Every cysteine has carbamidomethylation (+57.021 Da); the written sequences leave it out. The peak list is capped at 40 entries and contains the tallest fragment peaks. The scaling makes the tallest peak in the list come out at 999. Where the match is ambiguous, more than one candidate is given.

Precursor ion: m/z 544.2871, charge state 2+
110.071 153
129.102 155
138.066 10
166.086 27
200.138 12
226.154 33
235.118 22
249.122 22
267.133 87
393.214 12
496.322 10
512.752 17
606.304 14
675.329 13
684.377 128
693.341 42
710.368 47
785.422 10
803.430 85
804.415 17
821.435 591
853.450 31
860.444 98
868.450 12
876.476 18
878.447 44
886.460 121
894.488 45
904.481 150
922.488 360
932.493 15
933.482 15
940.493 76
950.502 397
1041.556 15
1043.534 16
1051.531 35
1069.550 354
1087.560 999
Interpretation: HPRTNSKTF
How sure: 99%
Calculated mass: 1086.5570 Da
Mass error: +2.4 ppm
Matched intensity: 71%
Bonds covered: 6 of 8
Protein: Oxysterol-binding protein-related protein 8 (OSBPL8, Q9BZF1)
Location: 498-506
Observed mass: 1086.560 Da
Ions assigned: 1087.56 [precursor+], 821.44 [b7+], 950.50 [y8+], 922.49 [b8+], 110.07 [immonium H], 684.38 [internal PRTNSK], 267.13 [y2+], 803.43 [b7-H2O+], 894.49 [a8+], 693.34 [b6+], 853.45 [y7+], 166.09 [y1+], 249.12 [y2-H2O+], 235.12 [b2+], 804.42 [b7-NH3+], 933.48 [y8-NH3+], 932.49 [y8-H2O+], 606.30 [b5+], 675.33 [b6-H2O+]

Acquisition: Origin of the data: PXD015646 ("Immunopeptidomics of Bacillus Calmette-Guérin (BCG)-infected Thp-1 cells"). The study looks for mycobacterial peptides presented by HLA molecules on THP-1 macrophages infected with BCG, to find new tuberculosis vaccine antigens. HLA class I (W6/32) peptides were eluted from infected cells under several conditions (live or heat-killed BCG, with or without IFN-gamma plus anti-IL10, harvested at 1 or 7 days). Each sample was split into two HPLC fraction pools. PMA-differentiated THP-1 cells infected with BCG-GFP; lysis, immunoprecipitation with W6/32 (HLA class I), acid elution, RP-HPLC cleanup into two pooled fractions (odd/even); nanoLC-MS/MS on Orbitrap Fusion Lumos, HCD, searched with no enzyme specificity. Sample details: organism: Homo sapiens infected with Mycobacterium bovis BCG; strain: THP-1; material: macrophage-like cells (PMA-differentiated); treatment: infection with BCG-GFP; extract: HLA class I-bound peptides (W6/32 immunoprecipitation); fraction: pooled even HPLC fractions. Digestion: none; peptides measured without protease treatment. Instrument for these spectra: Orbitrap Fusion Lumos.